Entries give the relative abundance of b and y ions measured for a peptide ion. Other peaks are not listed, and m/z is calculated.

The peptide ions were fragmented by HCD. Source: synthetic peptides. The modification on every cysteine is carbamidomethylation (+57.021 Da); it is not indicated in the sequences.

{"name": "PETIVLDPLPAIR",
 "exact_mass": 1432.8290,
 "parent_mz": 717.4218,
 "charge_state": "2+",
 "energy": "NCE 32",
 "peakList": {"175.12": [0.05, "y1+"], "227.10": [0.24, "b2+"], "288.20": [0.01, "y2+"], "328.15": [0.36, "b3+"], "333.72": [0.01, "y6++"], "359.24": [0.01, "y3+"], "441.23": [0.21, "b4+"], "456.29": [0.08, "y4+"], "540.30": [0.12, "b5+"], "569.38": [0.01, "y5+"], "653.39": [0.02, "b6+"], "666.43": [1.00, "y6+"], "768.41": [0.05, "b7+"], "781.46": [0.22, "y7+"], "894.54": [0.31, "y8+"], "993.61": [0.29, "y9+"], "1106.69": [0.08, "y10+"], "1207.74": [0.13, "y11+"], "1336.78": [0.03, "y12+"]}}

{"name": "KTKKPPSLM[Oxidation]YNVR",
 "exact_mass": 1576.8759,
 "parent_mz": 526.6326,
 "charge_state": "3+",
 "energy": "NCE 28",
 "peakList": {"175.12": [0.09, "y1+"], "230.15": [0.27, "b2+"], "274.19": [0.03, "y2+"], "276.15": [0.01, "y4++"], "292.20": [0.02, "b5++"], "340.73": [0.03, "b6++"], "349.67": [0.04, "y5++"], "358.24": [0.13, "b3+"], "384.24": [0.06, "b7++"], "388.23": [0.07, "y3+"], "406.21": [0.04, "y6++"], "440.78": [0.13, "b8++"], "486.34": [0.09, "b4+"], "498.25": [0.06, "y8++"], "514.30": [0.10, "b9++"], "546.78": [1.00, "y9++"], "551.29": [0.26, "y4+"], "583.39": [0.01, "b5+"], "595.83": [0.02, "b10++"], "610.83": [0.30, "y10++"], "652.86": [0.03, "b11++"], "674.87": [0.32, "y11++"], "698.33": [0.14, "y5+"], "702.39": [0.04, "b12++"], "725.40": [0.80, "y12++"], "767.48": [0.01, "b7+"], "811.41": [0.05, "y6+"], "880.56": [0.01, "b8+"], "898.45": [0.03, "y7+"], "995.50": [0.05, "y8+"], "1092.55": [0.23, "y9+"]}}

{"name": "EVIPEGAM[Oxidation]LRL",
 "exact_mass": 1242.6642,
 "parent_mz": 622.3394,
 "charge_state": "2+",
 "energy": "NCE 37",
 "peakList": {"132.10": [0.01, "y1+"], "229.12": [1.00, "b2+"], "288.20": [0.04, "y2+"], "342.20": [0.03, "b3+"], "401.29": [0.04, "y3+"], "403.22": [0.01, "y7++"], "439.26": [0.01, "b4+"], "451.74": [0.77, "y8++"], "508.28": [0.02, "y9++"], "548.32": [0.04, "y4+"], "568.30": [0.01, "b5+"], "619.36": [0.03, "y5+"], "676.38": [0.48, "y6+"], "805.42": [0.36, "y7+"], "902.48": [0.80, "y8+"], "1015.56": [0.04, "y9+"]}}

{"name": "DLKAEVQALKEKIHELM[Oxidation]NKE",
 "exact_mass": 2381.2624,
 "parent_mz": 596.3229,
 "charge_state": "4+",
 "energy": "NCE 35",
 "peakList": {"148.06": [0.52, "y1+"], "229.12": [0.21, "b2+"], "276.16": [0.14, "y2+"], "279.15": [0.02, "b5++"], "328.68": [0.04, "b6++"], "357.21": [0.05, "b3+"], "390.20": [0.08, "y3+"], "392.71": [0.15, "b7++"], "428.25": [0.21, "b4+"], "458.71": [0.23, "y7++"], "472.25": [0.07, "y11+++"], "509.94": [0.10, "y12+++"], "515.26": [0.04, "y8++"], "533.62": [0.08, "y13+++"], "537.23": [0.09, "y4+"], "557.29": [0.26, "b5+"], "576.31": [0.34, "y14+++"], "578.32": [0.17, "b15+++"], "579.30": [0.08, "y9++"], "609.33": [0.18, "y15+++"], "613.34": [0.03, "b11++"], "616.02": [0.08, "b16+++"], "643.82": [0.19, "y10++"], "650.32": [0.13, "y5+"], "652.35": [0.17, "y16+++"], "656.36": [0.18, "b6+"], "665.03": [0.17, "b17+++"], "676.03": [1.00, "y17+++"], "677.39": [0.07, "b12++"], "703.05": [0.12, "b18+++"], "707.87": [0.29, "y11++"], "718.72": [0.66, "y18+++"], "733.93": [0.04, "b13++"], "745.74": [0.04, "b19+++"], "756.42": [0.04, "y19+++"], "764.41": [0.15, "y12++"], "779.36": [0.13, "y6+"], "784.42": [0.07, "b7+"], "799.93": [0.21, "y13++"], "802.46": [0.02, "b14++"], "855.46": [0.14, "b8+"], "863.96": [0.08, "y14++"], "913.50": [0.05, "y15++"], "916.42": [0.07, "y7+"], "968.54": [0.02, "b9+"], "1013.54": [0.03, "y17++"], "1029.50": [0.02, "y8+"], "1157.60": [0.01, "y9+"]}}

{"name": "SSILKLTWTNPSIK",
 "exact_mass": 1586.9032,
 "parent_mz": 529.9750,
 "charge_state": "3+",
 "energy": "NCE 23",
 "peakList": {"147.11": [0.05, "y1+"], "175.07": [0.20, "b2+"], "222.64": [0.01, "y4++"], "260.20": [0.01, "y2+"], "279.67": [0.01, "y5++"], "288.16": [0.04, "b3+"], "330.19": [0.04, "y6++"], "372.24": [0.02, "b7++"], "401.24": [0.03, "b4+"], "423.23": [0.04, "y7++"], "444.28": [0.12, "y4+"], "465.28": [0.03, "b8++"], "473.75": [0.03, "y8++"], "515.80": [0.03, "b9++"], "530.30": [1.00, "y9++"], "558.32": [0.11, "y5+"], "572.82": [0.01, "b10++"], "594.34": [0.12, "y10++"], "650.88": [0.46, "y11++"], "659.37": [0.17, "y6+"], "707.43": [0.63, "y12++"], "743.47": [0.08, "b7+"], "750.94": [0.11, "y13++"], "845.45": [0.05, "y7+"], "929.55": [0.03, "b8+"], "946.50": [0.03, "y8+"], "1030.59": [0.01, "b9+"], "1059.58": [0.02, "y9+"]}}

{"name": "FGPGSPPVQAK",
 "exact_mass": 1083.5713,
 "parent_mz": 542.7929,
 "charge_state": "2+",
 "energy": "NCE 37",
 "peakList": {"147.11": [0.05, "y1+"], "205.10": [0.04, "b2+"], "218.15": [0.07, "y2+"], "271.67": [0.01, "y5++"], "302.15": [0.01, "b3+"], "320.19": [0.11, "y6++"], "346.21": [0.08, "y3+"], "359.17": [0.01, "b4+"], "363.71": [0.01, "y7++"], "440.75": [0.10, "y9++"], "445.28": [0.04, "y4+"], "446.20": [0.01, "b5+"], "469.26": [0.01, "y10++"], "542.33": [0.29, "y5+"], "639.38": [1.00, "y6+"], "726.41": [0.13, "y7+"], "783.44": [0.26, "y8+"], "880.49": [0.04, "y9+"], "937.51": [0.03, "y10+"]}}

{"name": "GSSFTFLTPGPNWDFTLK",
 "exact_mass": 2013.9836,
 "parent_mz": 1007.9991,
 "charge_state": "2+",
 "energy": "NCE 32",
 "peakList": {"145.06": [0.01, "b2+"], "147.11": [0.04, "y1+"], "232.09": [0.01, "b3+"], "260.20": [0.03, "y2+"], "361.24": [0.05, "y3+"], "379.16": [0.02, "b4+"], "480.21": [0.05, "b5+"], "508.31": [0.10, "y4+"], "587.80": [0.04, "y10++"], "623.34": [0.08, "y5+"], "627.28": [0.03, "b6+"], "638.32": [0.02, "y11++"], "740.36": [0.02, "b7+"], "809.42": [0.06, "y6+"], "841.41": [0.03, "b8+"], "923.46": [0.02, "y7+"], "1020.51": [0.11, "y8+"], "1077.54": [0.15, "y9+"], "1174.59": [1.00, "y10+"], "1275.64": [0.24, "y11+"], "1388.72": [0.09, "y12+"], "1535.79": [0.04, "y13+"], "1636.84": [0.01, "y14+"]}}

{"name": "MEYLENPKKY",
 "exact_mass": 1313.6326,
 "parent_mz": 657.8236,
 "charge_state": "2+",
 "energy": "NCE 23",
 "peakList": {"182.08": [0.09, "y1+"], "261.09": [1.00, "b2+"], "310.18": [0.45, "y2+"], "424.15": [0.53, "b3+"], "438.27": [0.04, "y3+"], "446.25": [0.02, "y7++"], "527.78": [0.83, "y8++"], "535.32": [0.33, "y4+"], "537.24": [0.14, "b4+"], "567.29": [0.49, "b9++"], "592.30": [0.27, "y9++"], "649.37": [0.27, "y5+"], "666.28": [0.15, "b5+"], "778.41": [0.38, "y6+"], "780.32": [0.14, "b6+"], "877.38": [0.01, "b7+"], "891.49": [0.34, "y7+"], "1005.47": [0.09, "b8+"], "1054.56": [0.61, "y8+"], "1133.57": [0.07, "b9+"], "1183.60": [0.11, "y9+"]}}

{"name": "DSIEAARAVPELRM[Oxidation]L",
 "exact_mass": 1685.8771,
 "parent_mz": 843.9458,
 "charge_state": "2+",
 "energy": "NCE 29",
 "peakList": {"132.10": [0.02, "y1+"], "279.14": [0.08, "y2+"], "316.15": [0.04, "b3+"], "435.24": [0.05, "y3+"], "445.19": [0.09, "b4+"], "516.23": [0.05, "b5+"], "548.32": [0.57, "y4+"], "587.27": [0.05, "b6+"], "621.85": [0.29, "y11++"], "686.37": [0.02, "y12++"], "704.88": [0.48, "b13++"], "743.37": [0.11, "b7+"], "774.42": [0.22, "y6+"], "778.40": [0.13, "b14++"], "786.43": [1.00, "y14++"], "814.41": [0.07, "b8+"], "873.49": [0.06, "y7+"], "913.47": [0.39, "b9+"], "944.52": [0.09, "y8+"], "1139.57": [0.57, "b11+"], "1252.65": [0.06, "b12+"]}}

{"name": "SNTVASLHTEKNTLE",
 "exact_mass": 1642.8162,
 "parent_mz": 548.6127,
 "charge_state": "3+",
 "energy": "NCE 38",
 "peakList": {"148.06": [0.67, "y1+"], "202.08": [1.00, "b2+"], "261.14": [0.30, "y2+"], "303.13": [0.24, "b3+"], "362.19": [0.03, "y3+"], "417.71": [0.02, "y7++"], "473.24": [0.10, "b5+"], "476.24": [0.02, "y4+"], "486.24": [0.27, "y8++"], "542.79": [0.03, "y9++"], "586.30": [0.12, "y10++"], "604.33": [0.14, "y5+"], "621.82": [0.24, "y11++"], "671.35": [0.09, "y12++"], "733.37": [0.07, "y6+"], "834.42": [0.19, "y7+"], "911.46": [0.05, "b9+"], "971.48": [0.19, "y8+"], "1171.60": [0.03, "y10+"], "1242.63": [0.03, "y11+"]}}

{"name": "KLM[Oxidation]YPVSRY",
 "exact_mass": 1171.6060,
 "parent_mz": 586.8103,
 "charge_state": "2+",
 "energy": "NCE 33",
 "peakList": {"182.08": [1.00, "y1+"], "242.19": [0.03, "b2+"], "311.17": [0.04, "y5++"], "338.18": [0.04, "y2+"], "389.22": [0.04, "b3+"], "524.28": [0.08, "y4+"], "552.29": [0.06, "b4+"], "621.34": [0.36, "y5+"], "784.40": [0.21, "y6+"], "931.43": [0.21, "y7+"], "1044.52": [0.14, "y8+"]}}